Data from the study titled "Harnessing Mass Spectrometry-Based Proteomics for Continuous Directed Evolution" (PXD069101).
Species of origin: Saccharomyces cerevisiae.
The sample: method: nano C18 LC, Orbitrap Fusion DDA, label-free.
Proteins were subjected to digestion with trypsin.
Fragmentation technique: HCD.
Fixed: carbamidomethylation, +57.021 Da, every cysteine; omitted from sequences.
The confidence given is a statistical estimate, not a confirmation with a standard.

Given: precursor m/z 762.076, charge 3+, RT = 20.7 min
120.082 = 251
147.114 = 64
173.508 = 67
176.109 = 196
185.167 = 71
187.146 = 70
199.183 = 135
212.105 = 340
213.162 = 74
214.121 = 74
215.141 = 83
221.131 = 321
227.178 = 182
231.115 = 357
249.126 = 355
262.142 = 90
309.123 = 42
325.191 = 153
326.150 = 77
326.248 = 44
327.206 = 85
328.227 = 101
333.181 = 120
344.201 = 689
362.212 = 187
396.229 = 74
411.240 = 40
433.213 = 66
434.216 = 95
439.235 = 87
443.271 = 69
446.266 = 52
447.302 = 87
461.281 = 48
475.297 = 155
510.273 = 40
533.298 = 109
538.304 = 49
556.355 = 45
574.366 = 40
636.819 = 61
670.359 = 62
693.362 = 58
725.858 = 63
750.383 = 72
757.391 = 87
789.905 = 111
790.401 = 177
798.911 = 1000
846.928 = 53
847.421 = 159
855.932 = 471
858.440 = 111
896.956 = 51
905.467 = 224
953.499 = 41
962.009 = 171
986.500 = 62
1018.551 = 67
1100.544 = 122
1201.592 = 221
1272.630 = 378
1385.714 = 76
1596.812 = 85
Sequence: FTILVNPNIATNQTSHSLADK
Assignment confidence: 0.99
Could also be: nothing close
Bonds covered: 19 of 20 | Species: Saccharomyces cerevisiae | Measured neutral mass: 2283.206 Da | Order taken from the database: F1-T2
Fragment assignments: Imm-F (120.082), y1+ (147.114), int. LV-CO (185.167), int. TI-CO (187.146), int. IL-CO (199.183), int. NP (212.105), int. LV (213.162), int. VN (214.121), int. TI (215.141), a2+ (221.131), int. IL (227.178), b2-H2O+ (231.115), b2+ (249.126), y2+ (262.142), int. PNI (325.191), int. NPN (326.150), int. ILV (326.248), int. LVN (327.206), int. TIL (328.227), y3+ (333.181), b3-H2O+ (344.201), b3+ (362.212), int. PNIA (396.229), int. NPNI (439.235), y4+ (446.266), a4+ (447.302), b4+ (475.297), y5+ (533.298), b5-H2O+ (556.355), b5+ (574.366), y12++ (636.819), y6+ (670.359), y13++ (693.362), y14++ (750.383), y7+ (757.391), y15-H2O++ (789.905), y15-NH3++ (790.401), y15++ (798.911), y16-H2O++ (846.928), y16-NH3++ (847.421), y16++ (855.932), y8+ (858.440), y17-NH3++ (896.956), y17++ (905.467), y18-NH3++ (953.499), y18++ (962.009), y9+ (986.500), y19++ (1018.551), y10+ (1100.544), y11+ (1201.592), y12+ (1272.630), y13+ (1385.714), y15+ (1596.812)